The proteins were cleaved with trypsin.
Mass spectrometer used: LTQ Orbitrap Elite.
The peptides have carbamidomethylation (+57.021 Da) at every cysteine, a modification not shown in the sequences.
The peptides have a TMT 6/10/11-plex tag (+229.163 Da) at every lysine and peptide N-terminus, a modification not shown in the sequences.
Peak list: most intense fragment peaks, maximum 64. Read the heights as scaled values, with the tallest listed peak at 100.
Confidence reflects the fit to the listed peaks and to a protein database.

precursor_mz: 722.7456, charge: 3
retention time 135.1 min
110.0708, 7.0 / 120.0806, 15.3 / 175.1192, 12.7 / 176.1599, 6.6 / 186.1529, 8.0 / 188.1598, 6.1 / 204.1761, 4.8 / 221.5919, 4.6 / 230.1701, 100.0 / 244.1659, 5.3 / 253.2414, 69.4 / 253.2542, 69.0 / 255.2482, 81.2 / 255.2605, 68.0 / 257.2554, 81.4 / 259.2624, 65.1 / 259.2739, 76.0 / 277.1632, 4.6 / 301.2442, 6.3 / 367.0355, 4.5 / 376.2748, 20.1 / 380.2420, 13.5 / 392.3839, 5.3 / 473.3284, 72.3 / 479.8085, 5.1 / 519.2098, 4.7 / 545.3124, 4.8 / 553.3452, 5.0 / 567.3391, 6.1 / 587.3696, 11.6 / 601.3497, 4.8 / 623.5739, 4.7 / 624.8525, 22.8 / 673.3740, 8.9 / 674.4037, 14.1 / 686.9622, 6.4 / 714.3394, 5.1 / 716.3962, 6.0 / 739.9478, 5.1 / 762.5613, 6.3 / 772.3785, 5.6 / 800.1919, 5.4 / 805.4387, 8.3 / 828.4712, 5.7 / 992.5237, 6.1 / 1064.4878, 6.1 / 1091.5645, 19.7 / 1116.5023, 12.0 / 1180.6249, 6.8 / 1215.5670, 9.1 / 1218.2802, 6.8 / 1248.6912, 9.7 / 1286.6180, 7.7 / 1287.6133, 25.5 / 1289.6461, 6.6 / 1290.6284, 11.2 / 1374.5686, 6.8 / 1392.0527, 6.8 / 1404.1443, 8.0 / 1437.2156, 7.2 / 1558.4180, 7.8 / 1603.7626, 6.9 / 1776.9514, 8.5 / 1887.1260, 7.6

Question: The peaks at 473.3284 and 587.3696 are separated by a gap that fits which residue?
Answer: The spacing of 114.0412 matches asparagine (N), whose residue mass is 114.0429.

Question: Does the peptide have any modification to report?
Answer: No modification to report.

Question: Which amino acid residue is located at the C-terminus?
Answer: Lysine, i.e. K.

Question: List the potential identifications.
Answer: GKDNLFDLMSNPK (99%)

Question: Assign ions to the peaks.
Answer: y1 +K at 376.27, y2 +P at 473.33, y3 +N at 587.37, y4 +S at 674.40, y5 +M at 805.44, y8 +FDL at 1180.62, b3(2+) +GKD at 380.24, b6(2+) +NLF at 567.34, b7 +D at 1248.69, b7(2+) at 624.85, immonium F at 120.08, tag ion at 230.17

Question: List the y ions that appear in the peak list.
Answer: y1, y2, y3, y4, y5 and y8.

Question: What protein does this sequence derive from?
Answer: Vitellogenin (MGAL_10B083961, A0A8B6F3S5), residues 1328 to 1340.

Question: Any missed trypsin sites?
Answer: The missed-cleavage count is 1, with no cut after K2.